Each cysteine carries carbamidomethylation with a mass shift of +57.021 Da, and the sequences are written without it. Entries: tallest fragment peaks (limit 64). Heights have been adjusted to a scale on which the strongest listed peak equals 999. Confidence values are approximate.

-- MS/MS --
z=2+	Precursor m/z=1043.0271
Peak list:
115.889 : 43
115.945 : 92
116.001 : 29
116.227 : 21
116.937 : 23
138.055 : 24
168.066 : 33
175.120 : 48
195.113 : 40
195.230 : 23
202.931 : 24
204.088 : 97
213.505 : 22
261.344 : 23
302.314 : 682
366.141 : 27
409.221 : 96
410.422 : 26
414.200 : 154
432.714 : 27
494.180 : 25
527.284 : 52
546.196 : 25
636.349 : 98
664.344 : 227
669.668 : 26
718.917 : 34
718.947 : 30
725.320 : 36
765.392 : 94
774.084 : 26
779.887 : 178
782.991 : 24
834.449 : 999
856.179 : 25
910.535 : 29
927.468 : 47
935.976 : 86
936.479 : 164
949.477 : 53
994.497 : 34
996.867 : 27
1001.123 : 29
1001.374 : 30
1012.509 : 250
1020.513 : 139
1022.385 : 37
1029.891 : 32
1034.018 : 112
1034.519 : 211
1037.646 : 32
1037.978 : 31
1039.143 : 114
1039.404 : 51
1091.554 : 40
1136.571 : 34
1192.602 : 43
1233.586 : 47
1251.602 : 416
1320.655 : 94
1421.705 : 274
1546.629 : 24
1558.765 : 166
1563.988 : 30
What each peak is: y1+ (175.12), y3+ (409.22), b4+ (414.20), b5+ (527.28), a6+ (636.35), b6+ (664.34), b7+ (765.39), y14++ (779.89), y7+ (834.45), y17-NH3++ (927.47), y17++ (935.98), y17++ M+1 (936.48), y8+ (949.48), b9+ (994.50), y9+ (1020.51), prec-H2O++ (1034.02), prec-NH3++ (1034.52), y10+ (1091.55), b11+ (1136.57), y11+ (1192.60), b12-H2O+ (1233.59), b12+ (1251.60), y12+ (1320.66), y13+ (1421.71), y14+ (1558.77)
Peptide: VDQALHTQTAADPAKEYAR (confidence 99%)
PTMs: none | Chemical formula: C89H141N27O31 | Explained intensity: 64% | Bond coverage: 12 of 18 | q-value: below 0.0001 | Protein match: Thimet oligopeptidase (THOP1, Q1JPJ8) | Residues the ladder does not order: V1-D2, Q3-A4, P13-E16, Y17-A18

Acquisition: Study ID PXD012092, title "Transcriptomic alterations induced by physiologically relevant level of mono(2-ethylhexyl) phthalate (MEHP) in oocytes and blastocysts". The analysed material came from Bos taurus. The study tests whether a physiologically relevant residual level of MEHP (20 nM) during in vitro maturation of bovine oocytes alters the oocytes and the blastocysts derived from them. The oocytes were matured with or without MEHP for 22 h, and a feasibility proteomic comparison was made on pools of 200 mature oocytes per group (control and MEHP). Recorded for this sample: material: in vitro matured oocytes (pool of 200). Proteins were digested with trypsin. What were the spectra measured on? Q Exactive.